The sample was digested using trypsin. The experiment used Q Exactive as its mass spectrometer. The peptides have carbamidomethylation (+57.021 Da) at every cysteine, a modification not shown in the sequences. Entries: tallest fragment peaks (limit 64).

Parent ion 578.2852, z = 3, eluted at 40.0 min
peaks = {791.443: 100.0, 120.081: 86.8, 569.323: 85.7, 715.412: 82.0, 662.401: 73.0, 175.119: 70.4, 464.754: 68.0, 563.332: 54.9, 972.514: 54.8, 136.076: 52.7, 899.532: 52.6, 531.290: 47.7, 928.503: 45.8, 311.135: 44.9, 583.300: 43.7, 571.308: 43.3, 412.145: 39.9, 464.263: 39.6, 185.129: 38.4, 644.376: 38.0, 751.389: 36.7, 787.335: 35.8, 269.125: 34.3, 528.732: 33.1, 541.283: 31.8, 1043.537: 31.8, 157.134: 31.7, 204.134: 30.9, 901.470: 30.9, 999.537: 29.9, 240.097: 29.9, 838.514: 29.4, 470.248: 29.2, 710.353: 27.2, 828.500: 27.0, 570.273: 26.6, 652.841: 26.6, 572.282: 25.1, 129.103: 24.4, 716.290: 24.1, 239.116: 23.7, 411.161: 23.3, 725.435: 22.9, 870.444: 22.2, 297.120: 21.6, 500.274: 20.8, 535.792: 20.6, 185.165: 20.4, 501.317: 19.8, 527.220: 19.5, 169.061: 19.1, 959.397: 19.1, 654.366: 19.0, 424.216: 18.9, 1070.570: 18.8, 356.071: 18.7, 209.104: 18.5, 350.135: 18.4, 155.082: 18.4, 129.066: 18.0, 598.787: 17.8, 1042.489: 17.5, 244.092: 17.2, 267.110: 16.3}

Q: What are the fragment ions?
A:
- 791.443: y7
- 120.081: imm(F)
- 662.401: y6
- 175.119: y1
- 464.754: y8 2+
- 563.332: y5
- 136.076: imm(Y)
- 928.503: y8
- 571.308: y11 2+
- 412.145: b5-NH3
- 464.263: y4
- 787.335: b9-H2O
- 999.537: y9
- 710.353: y13 2+
- 652.841: y12 2+
- 572.282: parent-H2O 3+
- 239.116: internal HE-CO
- 411.161: b5-H2O
- 297.120: b4-NH3
- 500.274: y9 2+
- 535.792: y10 2+
- 527.220: b11-H2O 2+
- 169.061: b2-NH3
- 1070.570: y10
- 209.104: internal AH
- 350.135: internal ADY
- 129.066: internal GA
- 244.092: internal GAD
- 267.110: internal HE

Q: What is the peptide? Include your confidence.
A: QGGADYAAAHEVVAFAR
Estimated confidence: 99%
Likely also present: QQAIALGLGER/2 at m/z 578.33, with y5 531.290, y6 644.376, y7 715.412, y8 828.500, y9 899.532